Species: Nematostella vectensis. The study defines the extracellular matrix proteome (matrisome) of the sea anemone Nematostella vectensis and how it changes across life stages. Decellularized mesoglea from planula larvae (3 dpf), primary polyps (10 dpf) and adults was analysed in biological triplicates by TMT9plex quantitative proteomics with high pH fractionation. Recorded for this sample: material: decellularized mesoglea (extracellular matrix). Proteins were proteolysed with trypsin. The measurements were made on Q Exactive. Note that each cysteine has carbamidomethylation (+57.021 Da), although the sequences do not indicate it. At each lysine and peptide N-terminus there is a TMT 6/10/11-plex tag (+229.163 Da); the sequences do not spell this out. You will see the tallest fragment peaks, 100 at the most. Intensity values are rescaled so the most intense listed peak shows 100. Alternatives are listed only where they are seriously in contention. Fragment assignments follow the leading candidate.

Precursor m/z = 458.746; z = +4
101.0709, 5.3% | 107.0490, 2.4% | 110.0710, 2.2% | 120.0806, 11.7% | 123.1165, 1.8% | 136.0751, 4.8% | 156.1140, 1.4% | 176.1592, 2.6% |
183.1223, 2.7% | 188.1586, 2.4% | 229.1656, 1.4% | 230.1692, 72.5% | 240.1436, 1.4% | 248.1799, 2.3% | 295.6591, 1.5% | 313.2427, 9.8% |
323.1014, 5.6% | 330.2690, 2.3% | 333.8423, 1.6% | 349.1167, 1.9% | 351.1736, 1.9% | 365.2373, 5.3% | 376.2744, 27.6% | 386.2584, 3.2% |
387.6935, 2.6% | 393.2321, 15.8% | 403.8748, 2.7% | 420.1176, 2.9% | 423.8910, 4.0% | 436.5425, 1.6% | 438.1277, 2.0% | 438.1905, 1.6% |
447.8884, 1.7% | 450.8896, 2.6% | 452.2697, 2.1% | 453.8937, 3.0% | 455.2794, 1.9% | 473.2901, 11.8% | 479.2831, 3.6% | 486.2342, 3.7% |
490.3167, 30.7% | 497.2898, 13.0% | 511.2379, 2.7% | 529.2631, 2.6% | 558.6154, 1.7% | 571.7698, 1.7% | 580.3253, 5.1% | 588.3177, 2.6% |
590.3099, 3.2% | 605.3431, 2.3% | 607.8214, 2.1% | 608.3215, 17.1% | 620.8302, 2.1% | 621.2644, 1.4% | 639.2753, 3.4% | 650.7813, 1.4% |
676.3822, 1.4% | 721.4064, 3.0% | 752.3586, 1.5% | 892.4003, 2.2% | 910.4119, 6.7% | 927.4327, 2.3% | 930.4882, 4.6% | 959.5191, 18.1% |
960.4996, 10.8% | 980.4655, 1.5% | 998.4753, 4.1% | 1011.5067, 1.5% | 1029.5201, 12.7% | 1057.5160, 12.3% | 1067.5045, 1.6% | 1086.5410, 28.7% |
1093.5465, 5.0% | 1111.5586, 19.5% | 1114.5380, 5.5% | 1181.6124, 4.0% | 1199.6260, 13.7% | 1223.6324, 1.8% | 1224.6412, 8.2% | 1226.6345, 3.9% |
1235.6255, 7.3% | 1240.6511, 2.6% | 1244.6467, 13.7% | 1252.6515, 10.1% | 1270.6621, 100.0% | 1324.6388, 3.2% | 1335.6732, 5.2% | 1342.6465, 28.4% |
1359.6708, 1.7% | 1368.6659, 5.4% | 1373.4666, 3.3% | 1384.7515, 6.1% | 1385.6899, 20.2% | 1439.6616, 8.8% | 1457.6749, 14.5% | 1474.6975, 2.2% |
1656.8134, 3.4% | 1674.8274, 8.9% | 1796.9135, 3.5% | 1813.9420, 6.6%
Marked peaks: none made
Likeliest peptide: no confident match